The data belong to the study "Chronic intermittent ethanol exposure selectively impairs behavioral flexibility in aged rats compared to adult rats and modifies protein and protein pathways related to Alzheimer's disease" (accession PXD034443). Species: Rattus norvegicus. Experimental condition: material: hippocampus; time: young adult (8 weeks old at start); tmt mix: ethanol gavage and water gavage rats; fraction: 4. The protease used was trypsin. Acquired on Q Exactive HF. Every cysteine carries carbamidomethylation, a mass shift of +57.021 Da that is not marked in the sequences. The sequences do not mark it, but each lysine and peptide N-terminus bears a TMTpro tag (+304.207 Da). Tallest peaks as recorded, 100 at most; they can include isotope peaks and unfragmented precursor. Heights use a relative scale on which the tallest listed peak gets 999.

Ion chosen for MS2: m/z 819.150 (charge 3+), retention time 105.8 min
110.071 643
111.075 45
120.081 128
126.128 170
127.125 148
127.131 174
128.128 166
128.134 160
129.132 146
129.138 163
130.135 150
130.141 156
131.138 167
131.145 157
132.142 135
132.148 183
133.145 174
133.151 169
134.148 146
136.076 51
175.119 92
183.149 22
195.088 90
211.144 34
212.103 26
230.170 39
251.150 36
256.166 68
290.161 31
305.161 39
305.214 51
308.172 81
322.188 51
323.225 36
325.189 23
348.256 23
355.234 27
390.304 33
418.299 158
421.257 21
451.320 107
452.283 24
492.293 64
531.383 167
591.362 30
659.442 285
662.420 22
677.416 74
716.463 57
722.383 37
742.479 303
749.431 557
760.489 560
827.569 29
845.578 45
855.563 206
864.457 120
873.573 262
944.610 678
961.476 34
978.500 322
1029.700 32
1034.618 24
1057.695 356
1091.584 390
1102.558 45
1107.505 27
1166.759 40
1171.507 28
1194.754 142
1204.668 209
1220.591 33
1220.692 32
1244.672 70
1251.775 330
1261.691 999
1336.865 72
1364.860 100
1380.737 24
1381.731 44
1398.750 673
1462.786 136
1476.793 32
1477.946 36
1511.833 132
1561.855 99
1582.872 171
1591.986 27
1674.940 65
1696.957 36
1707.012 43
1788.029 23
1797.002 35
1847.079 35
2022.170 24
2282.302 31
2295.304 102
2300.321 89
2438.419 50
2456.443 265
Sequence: LLQTIALHGLLNDGTVGIFR 99%
Modifications: only the fixed ones
Order not shown by the fragments: G14-T15, G17-I18
Peak assignments:
- 1261.691: y12
- 944.610: b6
- 1398.750: y13
- 110.071: imm(H)
- 760.489: b4
- 749.431: y7
- 1091.584: y10
- 1057.695: b7
- 1251.775: b9
- 978.500: y9
- 742.479: b4-H2O
- 659.442: b3
- 873.573: b5
- 1204.668: y11
- 855.563: b5-H2O
- 132.148: tag reporter
- 133.145: tag reporter
- 127.131: tag reporter
- 1582.872: y15
- 126.128: tag reporter
- 133.151: tag reporter
- 131.138: tag reporter
- 531.383: b2
- 128.128: tag reporter
- 129.138: tag reporter
- 128.134: tag reporter
- 418.299: b1
- 131.145: tag reporter
- 130.141: tag reporter
- 130.135: tag reporter
- 127.125: tag reporter
- 129.132: tag reporter
- 134.148: tag reporter
- 1194.754: b8
- 132.142: tag reporter
- 1511.833: y14
- 120.081: imm(F)
- 864.457: y8
- 1364.860: b10
- 175.119: y1
- 195.088: internal-HG
- 308.172: internal-LHG
- 1336.865: a10
- 1244.672: y12-NH3
- 492.293: y4
- 305.214: tag ion
- 322.188: y2
- 111.075: imm(H) isotope
- 845.578: a5
- 1381.731: y13-NH3
- 1707.012: b13
- 1166.759: a8
- 305.161: y2-NH3
- 1477.946: b11
- 251.150: internal-LH
- 1797.002: y17
- 1847.079: b15-H2O
- 961.476: y9-NH3
- 390.304: a1
- 1029.700: a7
- 591.362: y5
- 1591.986: b12
- 1380.737: y13-H2O
- 421.257: internal-LHGL